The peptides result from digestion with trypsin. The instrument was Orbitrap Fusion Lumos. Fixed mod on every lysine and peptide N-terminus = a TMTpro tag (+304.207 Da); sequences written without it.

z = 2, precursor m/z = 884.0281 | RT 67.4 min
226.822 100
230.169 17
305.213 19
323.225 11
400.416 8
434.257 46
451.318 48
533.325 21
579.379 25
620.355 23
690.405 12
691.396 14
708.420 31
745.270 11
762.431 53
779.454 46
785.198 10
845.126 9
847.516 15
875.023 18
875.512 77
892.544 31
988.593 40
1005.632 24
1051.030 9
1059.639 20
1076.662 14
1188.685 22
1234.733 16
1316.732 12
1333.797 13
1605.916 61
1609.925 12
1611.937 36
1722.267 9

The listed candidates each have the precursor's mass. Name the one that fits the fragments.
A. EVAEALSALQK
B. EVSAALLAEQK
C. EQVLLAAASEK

Answer: B

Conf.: 0.99
Identified fragments:
451.32  y1
579.38  y2
708.42  y3
779.45  y4
892.54  y5
1005.63  y6
1076.66  y7
1234.73  y9
1333.80  y10
434.26  b1
533.33  b2
620.36  b3
691.40  b4
762.43  b5
875.51  b6
988.59  b7
1059.64  b8
1188.69  b9
1316.73  b10
690.41  y3-H2O
847.52  a6
875.02  prec-H2O++
305.21  cleaved tag